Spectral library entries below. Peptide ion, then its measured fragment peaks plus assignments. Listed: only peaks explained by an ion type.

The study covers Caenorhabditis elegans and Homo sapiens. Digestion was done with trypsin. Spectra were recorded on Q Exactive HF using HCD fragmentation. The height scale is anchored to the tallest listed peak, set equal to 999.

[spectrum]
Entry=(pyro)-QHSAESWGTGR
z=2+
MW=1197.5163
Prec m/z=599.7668
# m/z  rel_int  Annotation
84.045  279  a1
101.072  216  imm. Q
102.056  560  imm. E
110.072  357  imm. H
112.087  174  imm. R-NH3
158.092  211  y1-NH3
175.119  999  y1
216.097  309  internal GTG
221.104  421  a2
249.098  715  b2
336.128  308  b3
389.156  159  b4-H2O
390.210  195  y4
407.165  228  b4
590.761  281  precursor-H2O^2+
663.328  379  y6
792.363  239  y7
950.432  408  y9
Certainty: 99%

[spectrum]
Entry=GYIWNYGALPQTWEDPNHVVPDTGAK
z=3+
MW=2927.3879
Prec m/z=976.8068
# m/z  rel_int  Annotation
221.092  332  b2
226.119  196  internal PQ
275.172  93  y3
278.114  113  internal NY
292.129  149  internal YGA
300.170  87  internal IW
301.129  154  internal WN
327.167  156  internal PQT
334.177  205  b3
335.135  156  internal NYG
376.220  437  y4
406.172  140  internal NYGA
520.255  105  b4
588.300  999  y6
617.271  98  b5-NH3
687.371  270  y7
757.315  222  internal PQTWED
786.445  83  y8
945.956  467  y17^2+
1002.495  103  y18^2+
1066.530  135  y20^2+
1134.590  443  y11
1249.618  115  y12
1378.660  97  y13
1382.635  101  b25-H2O^2+
1564.749  88  y14
1665.793  97  y15
1890.905  218  y17
Certainty: 99%